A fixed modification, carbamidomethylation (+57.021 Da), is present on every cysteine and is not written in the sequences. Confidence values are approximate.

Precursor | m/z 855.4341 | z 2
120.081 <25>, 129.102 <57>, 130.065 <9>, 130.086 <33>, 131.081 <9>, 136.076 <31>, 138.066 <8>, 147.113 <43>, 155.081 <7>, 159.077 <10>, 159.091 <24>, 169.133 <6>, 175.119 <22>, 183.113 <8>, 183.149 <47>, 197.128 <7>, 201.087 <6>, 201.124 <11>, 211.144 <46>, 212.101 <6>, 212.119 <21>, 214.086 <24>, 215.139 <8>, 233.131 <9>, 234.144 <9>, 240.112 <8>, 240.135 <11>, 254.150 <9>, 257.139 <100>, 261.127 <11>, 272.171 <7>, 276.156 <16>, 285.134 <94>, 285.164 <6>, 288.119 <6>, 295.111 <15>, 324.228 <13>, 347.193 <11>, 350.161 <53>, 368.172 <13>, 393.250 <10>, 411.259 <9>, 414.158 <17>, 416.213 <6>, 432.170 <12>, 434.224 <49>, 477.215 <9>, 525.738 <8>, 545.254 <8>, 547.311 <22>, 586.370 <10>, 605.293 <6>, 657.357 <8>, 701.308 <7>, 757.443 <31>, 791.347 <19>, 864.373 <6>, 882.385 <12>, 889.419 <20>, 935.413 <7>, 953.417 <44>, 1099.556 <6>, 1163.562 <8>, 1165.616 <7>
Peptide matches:
#1 HFM[Oxidation]LSSYAPIISAEK, probability 0.99
Modifications: oxidation on M3
Chemical formula: C78H120N18O23S
Error: +2.5 ppm
Backbone bonds with an ion: 11 of 14
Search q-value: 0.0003
Neutral mass: 1708.854 Da
Assignments:
120.081 <25> "imm(F)", 129.102 <57> "y1-H2O", 130.065 <9> "?", 130.086 <33> "y1-NH3", 131.081 <9> "internal SA-CO", 136.076 <31> "imm(Y)", 138.066 <8> "?", 147.113 <43> "y1", 155.081 <7> "?", 159.077 <10> "internal SA", 159.091 <24> "?", 169.133 <6> "?", 175.119 <22> "?", 183.113 <8> "internal LS-H2O", 183.149 <47> "internal PI-CO", 197.128 <7> "?", 201.087 <6> "internal AE", 201.124 <11> "internal LS", 211.144 <46> "internal PI", 212.101 <6> "?", 212.119 <21> "?", 214.086 <24> "?", 215.139 <8> "?", 233.131 <9> "internal M[Oxidation]L-CO", 234.144 <9> "?", 240.112 <8> "?", 240.135 <11> "?", 254.150 <9> "?", 257.139 <100> "a2", 261.127 <11> "internal M[Oxidation]L", 272.171 <7> "?", 276.156 <16> "y2", 285.134 <94> "b2", 285.164 <6> "?", 288.119 <6> "internal SAE", 295.111 <15> "internal FM[Oxidation]", 324.228 <13> "internal PII", 347.193 <11> "y3", 350.161 <53> "?", 368.172 <13> "b3-CH4SO", 393.250 <10> "?", 411.259 <9> "internal PIIS", 414.158 <17> "b3-H2O", 416.213 <6> "y4-H2O", 432.170 <12> "b3", 434.224 <49> "y4", 477.215 <9> "b8²⁺", 525.738 <8> "b9²⁺", 545.254 <8> "b4", 547.311 <22> "y5", 586.370 <10> "?", 605.293 <6> "?", 657.357 <8> "?", 701.308 <7> "b6-H2O", 757.443 <31> "y7", 791.347 <19> "?", 864.373 <6> "b7-H2O", 882.385 <12> "b7", 889.419 <20> "b8-CH4SO", 935.413 <7> "b8-H2O", 953.417 <44> "b8", 1099.556 <6> "b10-CH4SO", 1163.562 <8> "b10", 1165.616 <7> "y11"

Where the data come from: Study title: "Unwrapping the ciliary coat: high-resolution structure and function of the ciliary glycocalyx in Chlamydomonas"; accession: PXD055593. Sampled organism(s): Chlamydomonas reinhardtii. The study characterises the ciliary glycocalyx of Chlamydomonas reinhardtii, whose main component is the mucin-like glycoprotein FMG1B, using cryo-EM, cryo-ET and proteomics, and compares wild type with fmg1b and fmg1a-fmg1b mutants. The runs deposited here are in-source CID LC-MS/MS analyses of isolated cilia from the wild-type strain, used to identify N-glycosites of FMG1B. Sample conditions: strain: M32; genotype: wild type; material: isolated cilia. The peptides result from digestion with trypsin. The instrument was Q Exactive HF, and the fragmentation method was HCD.